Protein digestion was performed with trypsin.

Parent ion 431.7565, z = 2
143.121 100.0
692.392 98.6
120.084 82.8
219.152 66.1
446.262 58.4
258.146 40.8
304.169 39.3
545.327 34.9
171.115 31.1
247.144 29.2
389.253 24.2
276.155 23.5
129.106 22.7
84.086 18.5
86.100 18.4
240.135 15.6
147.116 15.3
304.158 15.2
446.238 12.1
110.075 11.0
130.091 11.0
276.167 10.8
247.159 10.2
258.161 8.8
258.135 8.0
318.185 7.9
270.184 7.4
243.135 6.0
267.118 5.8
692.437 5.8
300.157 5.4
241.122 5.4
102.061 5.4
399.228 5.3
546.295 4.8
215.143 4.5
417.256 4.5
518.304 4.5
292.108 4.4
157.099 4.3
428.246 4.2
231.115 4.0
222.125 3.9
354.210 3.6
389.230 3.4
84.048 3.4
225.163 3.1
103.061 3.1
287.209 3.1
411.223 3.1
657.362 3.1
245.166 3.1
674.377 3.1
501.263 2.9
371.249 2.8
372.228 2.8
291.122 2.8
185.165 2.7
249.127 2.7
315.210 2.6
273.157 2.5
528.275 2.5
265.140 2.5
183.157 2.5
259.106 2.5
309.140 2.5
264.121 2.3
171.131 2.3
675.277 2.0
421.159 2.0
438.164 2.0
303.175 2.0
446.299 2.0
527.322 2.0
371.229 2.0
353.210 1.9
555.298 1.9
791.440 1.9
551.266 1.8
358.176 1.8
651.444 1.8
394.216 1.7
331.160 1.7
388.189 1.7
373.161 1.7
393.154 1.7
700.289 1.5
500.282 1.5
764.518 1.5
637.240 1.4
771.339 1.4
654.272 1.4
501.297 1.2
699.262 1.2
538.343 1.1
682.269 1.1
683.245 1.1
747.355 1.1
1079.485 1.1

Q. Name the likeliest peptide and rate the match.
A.
#1 AVFVGLEK [95%]

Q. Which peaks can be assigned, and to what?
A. b2 171.115, y2-18 258.146, internal VGL 270.184, y2 276.155, internal GLE 300.157, internal FVG 304.169, b3 318.185, y3-18 371.229, a4 389.253, b4 417.256, y4-18 428.246, y4 446.262, y5-18 527.322, y5 545.327, y6-18 674.377, y6 692.392

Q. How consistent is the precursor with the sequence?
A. A theoretical m/z of 431.7553 puts the error at +2.8 ppm.